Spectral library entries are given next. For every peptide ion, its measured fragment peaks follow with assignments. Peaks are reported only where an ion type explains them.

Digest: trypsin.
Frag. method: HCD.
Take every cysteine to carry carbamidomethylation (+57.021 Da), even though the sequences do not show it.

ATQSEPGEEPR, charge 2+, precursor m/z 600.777
[
155.081 | 0.06 (b_2-18)
175.119 | 0.09 (y_1)
255.145 | 0.08 (y_2-17)
272.172 | 0.19 (y_2)
283.141 | 0.10 (b_3-18)
370.169 | 0.05 (b_4-18)
388.183 | 0.08 (b_4)
407.197 | 0.05 (y_7(2+))
450.711 | 0.11 (y_8(2+))
499.213 | 0.17 (b_5-18)
505.728 | 0.09 (y_9-18(2+))
514.736 | 0.16 (y_9(2+))
517.222 | 0.12 (b_5)
591.771 | 0.10 (p-18(2+))
684.331 | 1.00 (y_6)
813.381 | 0.22 (y_7)
900.408 | 0.49 (y_8)
1011.441 | 0.06 (y_9-17)
]
Probability correct: 99%